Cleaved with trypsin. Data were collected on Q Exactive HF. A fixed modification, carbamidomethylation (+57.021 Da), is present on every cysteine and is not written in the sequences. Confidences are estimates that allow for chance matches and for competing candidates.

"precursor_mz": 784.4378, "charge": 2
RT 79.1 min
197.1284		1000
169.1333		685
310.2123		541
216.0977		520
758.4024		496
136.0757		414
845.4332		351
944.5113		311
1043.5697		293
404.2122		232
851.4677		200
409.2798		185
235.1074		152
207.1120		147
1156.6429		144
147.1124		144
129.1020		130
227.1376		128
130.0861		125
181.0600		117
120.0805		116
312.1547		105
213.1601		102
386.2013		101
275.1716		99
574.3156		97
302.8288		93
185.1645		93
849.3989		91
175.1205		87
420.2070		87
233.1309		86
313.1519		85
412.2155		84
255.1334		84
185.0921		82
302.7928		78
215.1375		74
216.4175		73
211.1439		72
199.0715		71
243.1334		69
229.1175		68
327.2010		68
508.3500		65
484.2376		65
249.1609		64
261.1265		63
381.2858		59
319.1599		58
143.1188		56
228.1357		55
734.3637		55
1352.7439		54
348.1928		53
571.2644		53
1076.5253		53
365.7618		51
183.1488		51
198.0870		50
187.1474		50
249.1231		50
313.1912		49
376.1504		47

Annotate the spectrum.
129.1020 [y1-H2O+]; 130.0861 [y1-NH3+]; 147.1124 [y1+]; 198.0870 [b2-H2O+]; 199.0715 [b2-NH3+]; 216.0977 [b2+]; 275.1716 [y3+]; 310.2123 [PVI internal]; 313.1519 [b3+]; 386.2013 [y4-H2O+]; 404.2122 [y4+]; 409.2798 [PVIV internal]; 412.2155 [b4+]; 484.2376 [PSGIE internal]; 508.3500 [PVIVV internal]; 574.3156 [y6+]; 758.4024 [y8+]; 845.4332 [y9+]; 944.5113 [y10+]; 1043.5697 [y11+]; 1156.6429 [y12+]

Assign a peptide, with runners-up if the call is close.
SQPVIVVSPSGIEGAK (99%)

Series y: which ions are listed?
y1, y3, y4, y6, y8, y9, y10, y11 and y12.

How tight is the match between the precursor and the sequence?
The theoretical m/z is 784.4381, which gives an error of -0.4 ppm.

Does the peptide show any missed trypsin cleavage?
There are none.